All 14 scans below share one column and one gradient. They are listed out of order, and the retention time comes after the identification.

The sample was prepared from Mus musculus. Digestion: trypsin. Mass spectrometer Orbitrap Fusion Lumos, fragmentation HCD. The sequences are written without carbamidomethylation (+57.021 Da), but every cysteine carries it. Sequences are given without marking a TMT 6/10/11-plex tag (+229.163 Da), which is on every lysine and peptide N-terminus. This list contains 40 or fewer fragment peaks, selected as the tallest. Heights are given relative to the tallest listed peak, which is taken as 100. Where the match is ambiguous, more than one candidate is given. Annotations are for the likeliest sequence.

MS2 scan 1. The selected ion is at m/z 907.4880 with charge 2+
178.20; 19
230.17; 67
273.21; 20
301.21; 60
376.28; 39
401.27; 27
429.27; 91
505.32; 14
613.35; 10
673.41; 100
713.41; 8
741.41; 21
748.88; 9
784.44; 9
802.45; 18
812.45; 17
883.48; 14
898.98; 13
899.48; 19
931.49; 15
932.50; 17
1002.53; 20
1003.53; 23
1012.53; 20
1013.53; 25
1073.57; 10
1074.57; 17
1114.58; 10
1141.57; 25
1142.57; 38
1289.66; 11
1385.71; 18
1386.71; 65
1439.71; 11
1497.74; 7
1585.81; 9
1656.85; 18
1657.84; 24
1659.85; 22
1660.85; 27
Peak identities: {"376.28": "y1", "505.32": "y2", "673.41": "y4", "802.45": "y5", "931.49": "y6", "1002.53": "y7", "1073.57": "y8", "1385.71": "y11", "301.21": "b1", "429.27": "b2", "613.35": "b4", "741.41": "b5", "812.45": "b6", "883.48": "b7", "1012.53": "b8", "1141.57": "b9", "784.44": "y5-H2O", "273.21": "a1", "401.27": "a2", "713.41": "a5", "230.17": "cleaved tag", "932.50": "y6 iso1", "1003.53": "y7 iso1", "1013.53": "b8 iso1"}
Candidates, best first:
- AQPSQAAEEPAEK - almost certain, 99%
tR = 28.4 min

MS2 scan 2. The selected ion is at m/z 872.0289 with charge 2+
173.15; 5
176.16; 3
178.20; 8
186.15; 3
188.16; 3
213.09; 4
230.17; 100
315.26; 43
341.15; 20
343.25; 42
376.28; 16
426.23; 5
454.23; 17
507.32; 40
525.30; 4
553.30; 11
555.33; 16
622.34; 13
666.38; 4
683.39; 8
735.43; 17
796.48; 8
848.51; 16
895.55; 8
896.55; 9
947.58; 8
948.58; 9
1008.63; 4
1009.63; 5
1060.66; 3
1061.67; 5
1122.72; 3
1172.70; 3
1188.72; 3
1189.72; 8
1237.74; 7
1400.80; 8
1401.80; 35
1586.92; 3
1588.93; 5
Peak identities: {"376.28": "y1", "507.32": "y2", "622.34": "y3", "735.43": "y4", "848.51": "y5", "947.58": "y6", "1060.66": "y7", "1188.72": "y8", "1400.80": "y10", "343.25": "b1", "555.33": "b3", "683.39": "b4", "796.48": "b5", "895.55": "b6", "1008.63": "b7", "315.26": "a1", "213.09": "int. PD", "341.15": "int. PDQ", "454.23": "int. PDQL", "553.30": "int. PDQLV", "666.38": "int. PDQLVI", "230.17": "cleaved tag", "948.58": "y6 iso1", "1009.63": "b7 iso1"}
Candidates, best first:
- IPDQLVILDMK - almost certain, 99%
tR = 70.8 min

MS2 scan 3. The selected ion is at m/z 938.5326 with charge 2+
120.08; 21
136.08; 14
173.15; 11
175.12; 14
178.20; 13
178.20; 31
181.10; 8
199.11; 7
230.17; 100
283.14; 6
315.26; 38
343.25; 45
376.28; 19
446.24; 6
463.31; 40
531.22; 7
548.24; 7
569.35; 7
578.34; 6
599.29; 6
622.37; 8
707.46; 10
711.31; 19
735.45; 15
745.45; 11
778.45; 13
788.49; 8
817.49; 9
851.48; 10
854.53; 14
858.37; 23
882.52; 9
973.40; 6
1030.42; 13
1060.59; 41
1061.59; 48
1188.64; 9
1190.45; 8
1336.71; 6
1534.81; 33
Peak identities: {"376.28": "y1", "463.31": "y2", "578.34": "y3", "778.45": "y5", "1060.59": "y8", "1188.64": "y10", "343.25": "b1", "745.45": "b5", "315.26": "a1", "283.14": "int. PGQ", "120.08": "F immonium", "230.17": "cleaved tag", "1061.59": "y8 iso1"}
Candidates, best first:
- LPTFGAPGQSLDSK - almost certain, 99%
tR = 61.2 min

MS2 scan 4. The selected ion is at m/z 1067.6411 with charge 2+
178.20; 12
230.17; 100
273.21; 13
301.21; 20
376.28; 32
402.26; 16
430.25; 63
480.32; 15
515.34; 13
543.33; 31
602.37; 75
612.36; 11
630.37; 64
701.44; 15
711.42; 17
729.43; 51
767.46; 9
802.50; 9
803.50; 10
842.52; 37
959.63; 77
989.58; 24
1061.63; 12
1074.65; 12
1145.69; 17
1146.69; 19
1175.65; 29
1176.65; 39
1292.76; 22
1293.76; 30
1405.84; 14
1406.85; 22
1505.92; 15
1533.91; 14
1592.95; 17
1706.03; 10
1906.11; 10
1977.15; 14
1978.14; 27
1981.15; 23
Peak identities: {"376.28": "y1", "602.37": "y3", "959.63": "y4", "1074.65": "y5", "1145.69": "y6", "1292.76": "y7", "1405.84": "y8", "301.21": "b1", "430.25": "b2", "543.33": "b3", "630.37": "b4", "729.43": "b5", "842.52": "b6", "989.58": "b7", "1175.65": "b9", "612.36": "b4-H2O", "711.42": "b5-H2O", "273.21": "a1", "402.26": "a2", "515.34": "a3", "701.44": "a5", "230.17": "cleaved tag", "1146.69": "y6 iso1", "1176.65": "b9 iso1", "1293.76": "y7 iso1", "1406.85": "y8 iso1"}
Candidates, best first:
- AELSVIFADKPEK - almost certain, 99%
tR = 62.5 min

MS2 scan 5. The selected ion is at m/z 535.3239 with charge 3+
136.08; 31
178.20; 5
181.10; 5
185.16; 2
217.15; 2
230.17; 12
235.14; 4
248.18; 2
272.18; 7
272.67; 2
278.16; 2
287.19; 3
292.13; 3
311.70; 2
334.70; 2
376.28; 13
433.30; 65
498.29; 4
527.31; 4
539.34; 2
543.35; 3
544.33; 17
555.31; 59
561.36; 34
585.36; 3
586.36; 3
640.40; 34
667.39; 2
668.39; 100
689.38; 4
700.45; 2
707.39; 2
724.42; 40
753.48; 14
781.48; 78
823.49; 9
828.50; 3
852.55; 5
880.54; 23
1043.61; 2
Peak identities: {"376.28": "y1", "433.30": "y2", "217.15": "y2²⁺", "561.36": "y3", "724.42": "y4", "823.49": "y5", "287.19": "b1", "498.29": "b3", "555.31": "b4", "668.39": "b5", "781.48": "b6", "880.54": "b7", "1043.61": "b8", "543.35": "y3-H2O", "544.33": "y3-NH3", "272.67": "y3-NH3²⁺", "707.39": "y4-NH3", "527.31": "a4", "640.40": "a5", "753.48": "a6", "852.55": "a7", "292.13": "int. YQ", "136.08": "Y immonium", "230.17": "cleaved tag"}
Candidates, best first:
- GPNGLLVYQGK - almost certain, 99%
tR = 55.8 min

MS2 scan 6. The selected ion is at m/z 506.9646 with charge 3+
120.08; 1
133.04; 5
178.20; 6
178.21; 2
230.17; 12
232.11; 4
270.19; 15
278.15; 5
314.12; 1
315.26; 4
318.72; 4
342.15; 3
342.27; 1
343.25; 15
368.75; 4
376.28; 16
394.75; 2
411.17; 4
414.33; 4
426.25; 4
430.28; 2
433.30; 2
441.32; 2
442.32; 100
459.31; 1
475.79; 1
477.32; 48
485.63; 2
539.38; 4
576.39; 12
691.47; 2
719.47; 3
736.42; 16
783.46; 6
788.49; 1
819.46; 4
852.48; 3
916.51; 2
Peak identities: {"376.28": "y1", "477.32": "y2", "576.39": "y3", "736.42": "y4", "343.25": "b1", "442.32": "b2", "539.38": "b3", "783.46": "b5", "459.31": "y2-H2O", "819.46": "y5-CH4SO", "916.51": "y6-CH4SO", "719.47": "b5-CH4SO", "315.26": "a1", "414.33": "a2", "485.63": "prec-CH4SO³⁺", "342.15": "int. PPM(+15.99)", "133.04": "C(cam) immonium", "230.17": "cleaved tag"}
Candidates, best first:
- IVPPM(+15.99)CVTK - almost certain, 99%
tR = 51.0 min

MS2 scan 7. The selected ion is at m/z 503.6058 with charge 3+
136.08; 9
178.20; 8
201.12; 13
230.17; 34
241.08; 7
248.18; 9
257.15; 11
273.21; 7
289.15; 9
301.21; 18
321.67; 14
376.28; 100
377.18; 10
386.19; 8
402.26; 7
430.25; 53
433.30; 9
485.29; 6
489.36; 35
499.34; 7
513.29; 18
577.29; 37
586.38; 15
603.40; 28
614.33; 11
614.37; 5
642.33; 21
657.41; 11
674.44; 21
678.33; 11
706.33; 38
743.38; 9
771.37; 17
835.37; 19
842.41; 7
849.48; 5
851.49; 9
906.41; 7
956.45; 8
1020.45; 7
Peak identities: {"376.28": "y1", "489.36": "y2", "603.40": "y3", "674.44": "y4", "301.21": "b1", "430.25": "b2", "577.29": "b3", "706.33": "b4", "835.37": "b5", "906.41": "b6", "1020.45": "b7", "586.38": "y3-NH3", "657.41": "y4-NH3", "513.29": "b3-CH4SO", "642.33": "b4-CH4SO", "771.37": "b5-CH4SO", "842.41": "b6-CH4SO", "956.45": "b7-CH4SO", "273.21": "a1", "402.26": "a2", "678.33": "a4", "230.17": "cleaved tag"}
Candidates, best first:
- AEM(+15.99)EEANIK - almost certain, 99%
tR = 32.0 min

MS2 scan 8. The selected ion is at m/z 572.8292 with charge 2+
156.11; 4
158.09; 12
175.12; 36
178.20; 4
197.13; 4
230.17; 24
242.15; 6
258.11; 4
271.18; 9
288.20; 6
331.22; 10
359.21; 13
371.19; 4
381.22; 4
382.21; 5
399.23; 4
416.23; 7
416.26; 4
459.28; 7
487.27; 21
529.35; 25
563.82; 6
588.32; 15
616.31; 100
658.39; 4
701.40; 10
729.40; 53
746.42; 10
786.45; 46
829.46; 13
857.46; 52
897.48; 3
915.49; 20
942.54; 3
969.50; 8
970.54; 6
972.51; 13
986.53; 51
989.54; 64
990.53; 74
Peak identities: {"175.12": "y1", "288.20": "y2", "416.26": "y3", "529.35": "y4", "658.39": "y5", "786.45": "y7", "359.21": "b1", "416.23": "b2", "487.27": "b3", "616.31": "b4", "729.40": "b5", "857.46": "b6", "970.54": "b7", "158.09": "y1-NH3", "271.18": "y2-NH3", "399.23": "y3-NH3", "331.22": "a1", "459.28": "a3", "588.32": "a4", "701.40": "a5", "829.46": "a6", "942.54": "a7", "563.82": "prec-H2O²⁺", "242.15": "int. LQ", "258.11": "int. GAE", "371.19": "int. ELQ", "230.17": "cleaved tag"}
Candidates, best first:
- EGAELQLR - almost certain, 99%
tR = 40.0 min

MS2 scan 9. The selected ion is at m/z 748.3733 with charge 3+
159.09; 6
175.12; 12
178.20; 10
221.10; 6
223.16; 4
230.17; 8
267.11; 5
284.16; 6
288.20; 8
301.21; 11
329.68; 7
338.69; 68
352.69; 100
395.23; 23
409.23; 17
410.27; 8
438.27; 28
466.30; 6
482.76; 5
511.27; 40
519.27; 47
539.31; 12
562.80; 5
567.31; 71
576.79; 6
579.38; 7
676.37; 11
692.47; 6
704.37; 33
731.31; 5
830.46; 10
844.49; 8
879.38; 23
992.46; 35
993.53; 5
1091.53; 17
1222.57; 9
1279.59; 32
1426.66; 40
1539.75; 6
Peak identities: {"175.12": "y1", "519.27": "y4", "879.38": "y7", "992.46": "y8", "1091.53": "y9", "1222.57": "y10", "1279.59": "y11", "1426.66": "y12", "1539.75": "y13", "301.21": "b1", "438.27": "b2", "567.31": "b3", "284.16": "b3²⁺", "704.37": "b4", "352.69": "b4²⁺", "409.23": "b5²⁺", "482.76": "b6²⁺", "511.27": "b7²⁺", "576.79": "b8²⁺", "731.31": "y6-NH3", "410.27": "a2", "539.31": "a3", "676.37": "a4", "267.11": "int. HE", "159.09": "W immonium", "230.17": "cleaved tag"}
Candidates, best first:
- AHEHIFGMVLMNDWSAR - almost certain, 99%
tR = 64.7 min

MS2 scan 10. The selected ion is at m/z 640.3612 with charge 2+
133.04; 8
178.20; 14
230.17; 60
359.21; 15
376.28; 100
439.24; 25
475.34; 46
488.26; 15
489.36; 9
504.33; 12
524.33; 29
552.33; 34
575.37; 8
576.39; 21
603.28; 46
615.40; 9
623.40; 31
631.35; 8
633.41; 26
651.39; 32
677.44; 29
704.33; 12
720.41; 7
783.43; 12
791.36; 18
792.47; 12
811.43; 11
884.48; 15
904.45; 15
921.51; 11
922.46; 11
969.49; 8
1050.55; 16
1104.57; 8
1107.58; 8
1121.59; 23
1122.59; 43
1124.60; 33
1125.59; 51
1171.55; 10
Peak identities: {"376.28": "y1", "489.36": "y2", "576.39": "y3", "677.44": "y4", "792.47": "y5", "921.51": "y6", "359.21": "b1", "488.26": "b2", "603.28": "b3", "704.33": "b4", "791.36": "b5", "904.45": "b6", "631.35": "prec-H2O²⁺", "230.17": "cleaved tag"}
Candidates, best first:
- EEDTSLK - almost certain, 99%
tR = 32.1 min

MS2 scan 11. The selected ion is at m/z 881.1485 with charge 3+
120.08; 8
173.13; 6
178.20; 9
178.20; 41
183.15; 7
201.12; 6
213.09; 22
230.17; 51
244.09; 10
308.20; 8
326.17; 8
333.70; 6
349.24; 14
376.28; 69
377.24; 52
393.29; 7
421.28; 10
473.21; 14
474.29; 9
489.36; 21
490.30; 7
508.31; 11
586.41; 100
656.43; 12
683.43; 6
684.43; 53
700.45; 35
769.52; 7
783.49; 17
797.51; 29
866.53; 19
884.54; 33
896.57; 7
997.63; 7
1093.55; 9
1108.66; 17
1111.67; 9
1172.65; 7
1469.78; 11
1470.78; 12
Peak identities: {"376.28": "y1", "489.36": "y2", "586.41": "y3", "700.45": "y4", "1172.65": "y8", "377.24": "b1", "474.29": "b2", "684.43": "b4", "797.51": "b5", "884.54": "b6", "997.63": "b7", "1111.67": "b8", "1469.78": "b11", "683.43": "y4-NH3", "783.49": "y5-CH4SO", "896.57": "y6-CH4SO", "1108.66": "y8-CH4SO", "866.53": "b6-H2O", "349.24": "a1", "656.43": "a4", "769.52": "a5", "173.13": "int. IS-CO", "201.12": "int. IS", "213.09": "int. DP", "244.09": "int. NE", "308.20": "int. PPL", "326.17": "int. PDL", "421.28": "int. PPLI", "473.21": "int. PDLM(+15.99)", "508.31": "int. PPLIS", "120.08": "F immonium", "230.17": "cleaved tag", "1470.78": "b11 iso1"}
Candidates, best first:
- FPPLISINENDPDLM(+15.99)NPIK - almost certain, 99%
tR = 70.6 min

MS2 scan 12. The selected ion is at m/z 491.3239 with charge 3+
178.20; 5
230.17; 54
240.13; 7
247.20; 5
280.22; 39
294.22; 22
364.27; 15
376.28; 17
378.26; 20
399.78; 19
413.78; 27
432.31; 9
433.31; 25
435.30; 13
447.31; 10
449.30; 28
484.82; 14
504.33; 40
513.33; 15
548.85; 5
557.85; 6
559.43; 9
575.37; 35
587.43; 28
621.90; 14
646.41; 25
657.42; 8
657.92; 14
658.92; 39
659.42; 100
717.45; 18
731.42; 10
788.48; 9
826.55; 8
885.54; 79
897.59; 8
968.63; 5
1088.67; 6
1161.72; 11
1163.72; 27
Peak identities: {"376.28": "y1", "447.31": "y2", "504.33": "y3", "575.37": "y4", "646.41": "y5", "717.45": "y6", "788.48": "y7", "885.54": "y8", "587.43": "b1", "294.22": "b1²⁺", "378.26": "b3²⁺", "826.55": "b4", "413.78": "b4²⁺", "897.59": "b5", "449.30": "b5²⁺", "968.63": "b6", "484.82": "b6²⁺", "513.33": "b7²⁺", "548.85": "b8²⁺", "559.43": "a1", "240.13": "int. PAA", "230.17": "cleaved tag"}
Candidates, best first:
- KPAAAAGAK - almost certain, 99%
tR = 26.4 min

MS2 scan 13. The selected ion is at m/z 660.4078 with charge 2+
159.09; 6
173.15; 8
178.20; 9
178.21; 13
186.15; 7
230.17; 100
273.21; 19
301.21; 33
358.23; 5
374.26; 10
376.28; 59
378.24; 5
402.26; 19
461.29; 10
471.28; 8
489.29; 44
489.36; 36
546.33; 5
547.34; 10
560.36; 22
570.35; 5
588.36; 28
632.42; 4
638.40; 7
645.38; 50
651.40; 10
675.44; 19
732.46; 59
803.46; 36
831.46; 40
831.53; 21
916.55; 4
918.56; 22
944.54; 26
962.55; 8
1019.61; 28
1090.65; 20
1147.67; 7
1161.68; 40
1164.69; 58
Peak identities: {"376.28": "y1", "489.36": "y2", "675.44": "y3", "732.46": "y4", "831.53": "y5", "918.56": "y6", "1019.61": "y7", "301.21": "b1", "402.26": "b2", "489.29": "b3", "588.36": "b4", "645.38": "b5", "831.46": "b6", "944.54": "b7", "471.28": "b3-H2O", "570.35": "b4-H2O", "273.21": "a1", "374.26": "a2", "461.29": "a3", "560.36": "a4", "803.46": "a6", "916.55": "a7", "651.40": "prec-H2O²⁺", "159.09": "W immonium", "230.17": "cleaved tag"}
Candidates, best first:
- ATSVGWLK - almost certain, 99%
tR = 57.4 min

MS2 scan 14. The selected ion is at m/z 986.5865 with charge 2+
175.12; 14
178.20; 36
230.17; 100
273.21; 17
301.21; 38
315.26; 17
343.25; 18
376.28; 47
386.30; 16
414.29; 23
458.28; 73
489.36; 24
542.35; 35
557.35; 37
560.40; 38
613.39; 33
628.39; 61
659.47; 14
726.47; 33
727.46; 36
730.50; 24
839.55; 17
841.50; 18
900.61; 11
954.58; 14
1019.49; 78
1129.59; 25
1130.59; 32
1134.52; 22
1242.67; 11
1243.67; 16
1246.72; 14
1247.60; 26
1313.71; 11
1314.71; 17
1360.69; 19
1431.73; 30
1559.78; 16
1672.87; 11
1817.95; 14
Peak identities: {"376.28": "y1", "489.36": "y2", "560.40": "y3", "659.47": "y4", "730.50": "y5", "900.61": "y7", "343.25": "b1", "458.28": "b2", "557.35": "b3", "628.39": "b4", "727.46": "b5", "841.50": "b6", "1129.59": "b9", "1242.67": "b10", "1313.71": "b11", "315.26": "a1", "230.17": "cleaved tag", "1130.59": "b9 iso1", "1243.67": "b10 iso1", "1314.71": "b11 iso1"}
Candidates, best first:
- IDVAVNCAGIAVAIK - almost certain, 99%
tR = 66.0 min